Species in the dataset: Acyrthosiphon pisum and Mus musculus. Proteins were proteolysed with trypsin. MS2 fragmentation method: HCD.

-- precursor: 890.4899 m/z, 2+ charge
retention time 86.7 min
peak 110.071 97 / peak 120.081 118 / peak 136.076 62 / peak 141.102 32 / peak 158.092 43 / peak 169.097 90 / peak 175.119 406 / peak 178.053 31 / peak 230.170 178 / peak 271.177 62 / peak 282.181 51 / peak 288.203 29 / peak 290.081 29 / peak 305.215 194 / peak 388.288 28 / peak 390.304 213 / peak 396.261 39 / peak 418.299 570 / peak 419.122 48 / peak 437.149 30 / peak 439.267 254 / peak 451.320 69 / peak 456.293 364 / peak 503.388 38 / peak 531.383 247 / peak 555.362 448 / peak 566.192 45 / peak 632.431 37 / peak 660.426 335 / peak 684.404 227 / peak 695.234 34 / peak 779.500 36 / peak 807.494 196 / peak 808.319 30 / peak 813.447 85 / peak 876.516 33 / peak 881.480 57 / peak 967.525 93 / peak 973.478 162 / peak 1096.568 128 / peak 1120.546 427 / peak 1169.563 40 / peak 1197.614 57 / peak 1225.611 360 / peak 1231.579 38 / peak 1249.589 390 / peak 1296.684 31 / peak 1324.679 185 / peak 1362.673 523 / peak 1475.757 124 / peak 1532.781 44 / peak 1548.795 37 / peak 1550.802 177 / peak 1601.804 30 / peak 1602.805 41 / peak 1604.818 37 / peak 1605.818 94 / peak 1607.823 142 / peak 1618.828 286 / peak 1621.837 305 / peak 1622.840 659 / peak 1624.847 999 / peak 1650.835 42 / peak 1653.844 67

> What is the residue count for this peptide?
It contains 12 residues.

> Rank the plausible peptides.
[TMTpro]-LIEFC[Carbamidomethyl]EEVPALR - high

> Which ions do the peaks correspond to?
120.081 is immonium F | 141.102 is PA-28 internal | 158.092 is y1-17 | 169.097 is PA internal | 175.119 is y1 | 271.177 is y2-17 | 282.181 is PAL internal | 288.203 is y2 | 290.081 is C[Carbamidomethyl]E internal | 305.215 is intact tag | 390.304 is a1 | 418.299 is b1 | 419.122 is C[Carbamidomethyl]EE internal | 437.149 is EFC[Carbamidomethyl] internal | 439.267 is y4-17 | 456.293 is y4 | 503.388 is a2 | 531.383 is b2 | 555.362 is y5 | 566.192 is EFC[Carbamidomethyl]E internal | 632.431 is a3 | 660.426 is b3 | 684.404 is y6 | 779.500 is a4 | 807.494 is b4 | 813.447 is y7 | 881.480 is precursor-18^2 | 967.525 is b5 | 973.478 is y8 | 1096.568 is b6 | 1120.546 is y9 | 1197.614 is a7 | 1225.611 is b7 | 1231.579 is y10-18 | 1249.589 is y10 | 1296.684 is a8 | 1324.679 is b8 | 1362.673 is y11

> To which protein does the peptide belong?
Interferon-activable protein 211 (Ifi211, P0DOV1, Mus musculus), residues 65 to 76.